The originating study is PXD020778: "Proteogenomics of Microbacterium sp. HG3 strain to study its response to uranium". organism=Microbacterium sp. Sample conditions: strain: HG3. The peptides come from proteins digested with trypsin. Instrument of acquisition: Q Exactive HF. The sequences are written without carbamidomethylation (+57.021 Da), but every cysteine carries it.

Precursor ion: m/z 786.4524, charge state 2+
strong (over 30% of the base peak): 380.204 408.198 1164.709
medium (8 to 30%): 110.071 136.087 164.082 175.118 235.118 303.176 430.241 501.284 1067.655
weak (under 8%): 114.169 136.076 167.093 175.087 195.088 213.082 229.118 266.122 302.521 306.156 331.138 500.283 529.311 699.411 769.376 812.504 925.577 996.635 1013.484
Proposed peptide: AAAGHPAALLAVVPTGR
Estimated confidence: high
Mods: none | Chemical formula: C70H118N22O19 | Precursor error: -2.6 ppm | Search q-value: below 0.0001
Fragment ions: y1 (175.118), y4 (430.241), y5 (529.311), y7 (699.411), y8 (812.504), y9 (925.577), y10 (996.635), y11 (1067.655), y12 (1164.709), b5 (408.198), a5 (380.204), internal GH-CO (167.093), internal GH (195.088), internal HP (235.118), internal AGH (266.122), internal HPA (306.156), immonium H (110.071)